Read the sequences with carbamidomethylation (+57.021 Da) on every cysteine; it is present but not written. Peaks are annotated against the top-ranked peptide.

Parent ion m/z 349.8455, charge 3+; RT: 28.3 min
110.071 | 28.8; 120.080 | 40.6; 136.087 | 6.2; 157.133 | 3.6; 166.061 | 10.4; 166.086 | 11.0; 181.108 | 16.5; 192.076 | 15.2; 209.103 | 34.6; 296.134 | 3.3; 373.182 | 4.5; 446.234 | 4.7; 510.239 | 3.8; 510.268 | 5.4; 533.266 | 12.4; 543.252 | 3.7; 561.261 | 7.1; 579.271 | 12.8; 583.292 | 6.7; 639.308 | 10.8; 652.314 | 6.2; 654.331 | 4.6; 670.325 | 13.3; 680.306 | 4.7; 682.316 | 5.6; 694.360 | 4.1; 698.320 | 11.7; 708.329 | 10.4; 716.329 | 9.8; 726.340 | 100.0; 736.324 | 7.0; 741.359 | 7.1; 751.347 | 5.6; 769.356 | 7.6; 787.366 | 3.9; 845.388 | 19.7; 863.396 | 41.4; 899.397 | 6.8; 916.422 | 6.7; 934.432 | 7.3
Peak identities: y6 726.340 | y7 863.396 | imm. F 120.080 | int(AH) 209.103 | imm. H 110.071 | y7-H2O 845.388 | int(AH-CO) 181.108 | y1 166.086 | y5 639.308 | y6-H2O 708.329 | y8 934.432 | y8-H2O 916.422 | y4 510.268 | int(SER) 373.182 | b6 694.360 | int(HSER) 510.239 | a2 157.133 | int(AHS) 296.134
Call: LAHSERTSF - 0.99
Monoisotopic mass: 1046.5145 Da
Backbone bonds with an ion: 7 of 8
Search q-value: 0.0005
Source protein: NAD(P)H dehydrogenase [quinone] 1 (NQO1, P15559)
Location: 10-18
Measured neutral mass: 1046.515 Da
Order not shown by the fragments: T7-S8

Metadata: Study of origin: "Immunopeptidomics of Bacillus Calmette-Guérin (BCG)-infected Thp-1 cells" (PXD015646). Experimental condition: organism: Homo sapiens infected with Mycobacterium bovis BCG; strain: THP-1; material: macrophage-like cells (PMA-differentiated); treatment: infection with BCG-GFP; extract: HLA class I-bound peptides (W6/32 immunoprecipitation); fraction: pooled odd HPLC fractions. Protease digestion: not performed. MS instrument: Orbitrap Fusion Lumos.